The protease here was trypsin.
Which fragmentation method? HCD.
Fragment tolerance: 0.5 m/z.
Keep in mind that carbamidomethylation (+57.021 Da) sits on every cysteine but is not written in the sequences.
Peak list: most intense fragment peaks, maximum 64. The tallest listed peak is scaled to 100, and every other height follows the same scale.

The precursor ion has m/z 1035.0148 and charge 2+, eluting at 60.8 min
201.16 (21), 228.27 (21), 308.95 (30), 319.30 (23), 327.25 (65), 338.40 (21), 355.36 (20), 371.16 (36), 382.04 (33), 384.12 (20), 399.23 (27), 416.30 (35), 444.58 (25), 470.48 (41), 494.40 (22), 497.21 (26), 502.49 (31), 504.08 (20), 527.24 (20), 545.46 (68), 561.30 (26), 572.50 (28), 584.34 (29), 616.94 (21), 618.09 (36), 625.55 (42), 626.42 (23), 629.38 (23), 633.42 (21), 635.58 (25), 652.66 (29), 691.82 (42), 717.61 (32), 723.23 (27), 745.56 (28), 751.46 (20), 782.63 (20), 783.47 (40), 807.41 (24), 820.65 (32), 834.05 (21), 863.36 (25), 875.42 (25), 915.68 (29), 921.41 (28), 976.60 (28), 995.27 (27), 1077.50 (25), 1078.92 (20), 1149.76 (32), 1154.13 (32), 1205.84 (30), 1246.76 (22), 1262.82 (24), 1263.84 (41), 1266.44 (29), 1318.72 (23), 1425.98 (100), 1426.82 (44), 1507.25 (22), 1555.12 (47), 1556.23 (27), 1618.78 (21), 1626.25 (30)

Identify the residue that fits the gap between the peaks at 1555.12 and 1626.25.
The distance between the peaks is 71.13, which fits the residue mass of alanine (A), 71.04.

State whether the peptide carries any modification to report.
Nope.

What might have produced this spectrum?
VSGTVAEYGGATQMTAPTVTK
Certainty: 0.99

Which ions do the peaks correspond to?
327.25  b4-H2O
444.58  b5
545.46  y5
717.61  y7
807.41  b8
863.36  y17²⁺
921.41  b10
976.60  y9
1205.84  y12
1262.82  y13
1425.98  y14
1426.82  y14 iso1
1555.12  y15
1556.23  y15 iso1
1626.25  y16

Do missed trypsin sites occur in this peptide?
None.

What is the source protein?
Extracellular nuclease, putative (DR_B0067, Q9RZQ3), residues 321 to 341.

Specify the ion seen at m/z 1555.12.
The ion y15 accounts for m/z 1555.12: the last 15 residues (EYGGATQMTAPTVTK), charge 1+.